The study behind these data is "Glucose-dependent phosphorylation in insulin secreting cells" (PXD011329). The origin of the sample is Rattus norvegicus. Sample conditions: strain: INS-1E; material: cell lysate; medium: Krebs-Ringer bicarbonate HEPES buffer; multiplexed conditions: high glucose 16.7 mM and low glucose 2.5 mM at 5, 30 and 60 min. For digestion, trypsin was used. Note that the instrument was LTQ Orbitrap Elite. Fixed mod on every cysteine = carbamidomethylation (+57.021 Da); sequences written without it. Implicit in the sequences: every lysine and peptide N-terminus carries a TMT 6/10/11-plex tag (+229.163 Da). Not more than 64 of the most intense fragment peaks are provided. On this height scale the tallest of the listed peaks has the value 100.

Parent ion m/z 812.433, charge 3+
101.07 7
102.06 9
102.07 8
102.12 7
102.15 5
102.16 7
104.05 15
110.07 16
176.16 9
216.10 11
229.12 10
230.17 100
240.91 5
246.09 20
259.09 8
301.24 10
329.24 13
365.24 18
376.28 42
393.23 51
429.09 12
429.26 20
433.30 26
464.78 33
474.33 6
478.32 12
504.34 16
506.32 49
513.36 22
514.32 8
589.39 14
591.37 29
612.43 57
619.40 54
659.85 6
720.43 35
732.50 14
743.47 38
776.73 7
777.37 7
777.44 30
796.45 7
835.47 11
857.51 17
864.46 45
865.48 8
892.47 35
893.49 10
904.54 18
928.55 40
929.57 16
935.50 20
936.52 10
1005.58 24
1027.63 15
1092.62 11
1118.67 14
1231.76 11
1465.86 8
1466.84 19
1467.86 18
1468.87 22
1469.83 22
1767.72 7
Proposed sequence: VIAVMNAVEESQASGESQK (high, 99%)
Molecular formula: C97[13C]8H177N25[15N]2O36S
Intensity explained: 39%
Bonds covered: 11 of 18
Protein: DNA (cytosine-5)-methyltransferase 3A (Dnmt3a, Q1LZ53)
Species: Rattus norvegicus
Residues whose order the peaks leave open: I2-A3, V8-Q12, S14-E16
Matched peaks:
- Q immonium, 101.07
- E immonium, 102.06
- M immonium, 104.05
- internal-ASG, 216.10
- intact tag, 230.17
- a(1), 301.24
- b(1), 329.24
- y(1), 376.28
- y(2), 504.34
- b(3), 513.36
- y(3), 591.37
- b(4), 612.43
- b(5), 743.47
- b(6), 857.51
- y(6), 864.46
- b(7), 928.55
- y(7), 935.50